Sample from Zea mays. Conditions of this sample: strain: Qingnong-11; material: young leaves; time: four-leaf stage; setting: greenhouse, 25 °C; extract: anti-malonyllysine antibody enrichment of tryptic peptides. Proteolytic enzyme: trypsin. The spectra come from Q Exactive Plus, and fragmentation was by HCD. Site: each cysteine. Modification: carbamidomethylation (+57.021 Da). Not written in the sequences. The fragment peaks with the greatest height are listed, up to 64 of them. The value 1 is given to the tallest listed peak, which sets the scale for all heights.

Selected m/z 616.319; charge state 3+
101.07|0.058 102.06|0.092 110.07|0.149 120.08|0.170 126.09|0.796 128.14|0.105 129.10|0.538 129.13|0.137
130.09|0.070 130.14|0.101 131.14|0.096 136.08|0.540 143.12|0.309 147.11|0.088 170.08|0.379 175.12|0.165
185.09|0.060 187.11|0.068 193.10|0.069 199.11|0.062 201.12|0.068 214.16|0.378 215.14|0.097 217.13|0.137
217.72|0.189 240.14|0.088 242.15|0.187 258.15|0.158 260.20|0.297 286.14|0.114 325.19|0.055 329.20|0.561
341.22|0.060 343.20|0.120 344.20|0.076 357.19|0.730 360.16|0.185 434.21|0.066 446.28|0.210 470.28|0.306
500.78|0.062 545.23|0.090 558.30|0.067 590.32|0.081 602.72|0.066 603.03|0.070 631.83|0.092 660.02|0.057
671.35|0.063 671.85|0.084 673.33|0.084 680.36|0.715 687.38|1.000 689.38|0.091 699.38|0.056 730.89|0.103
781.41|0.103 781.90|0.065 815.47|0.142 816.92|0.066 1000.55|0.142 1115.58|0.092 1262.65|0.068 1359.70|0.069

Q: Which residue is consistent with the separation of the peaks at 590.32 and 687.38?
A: A difference of 97.06 is observed; it matches proline (P), residue mass 97.05.

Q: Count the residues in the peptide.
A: 17 residues in total.

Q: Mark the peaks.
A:
  175.12 y(1)
  590.32 y(6)
  687.38 y(7)
  344.20 y(7)^2+
  815.47 y(8)
  1000.55 y(10)
  500.78 y(10)^2+
  1115.58 y(11)
  558.30 y(11)^2+
  1262.65 y(12)
  631.83 y(12)^2+
  1359.70 y(13)
  680.36 y(13)^2+
  730.89 y(14)^2+
  781.41 y(15)^2+
  816.92 y(16)^2+
  286.14 b(2)
  671.35 y(13)-18^2+
  671.85 y(13)-17^2+
  185.09 b(3)-18^2+
  187.11 a(1)
  258.15 a(2)
  360.16 int PFD
  545.23 int PFDGQ
  673.33 int PFDGQK
  101.07 Imm-Q
  120.08 Imm-F
  781.90 y(15)^2+ 13C

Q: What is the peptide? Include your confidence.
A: K(+86.00)ATTPFDGQKPGTSGLR, confident

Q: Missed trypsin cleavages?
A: No missed sites.

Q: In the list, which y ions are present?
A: y1, y6, y7, y8, y10, y11, y12, y13, y14, y15 and y16.

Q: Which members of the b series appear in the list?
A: b2.

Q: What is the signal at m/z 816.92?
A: m/z 816.92 = y(16)^2+; the last 16 residues (ATTPFDGQKPGTSGLR), charge 2+.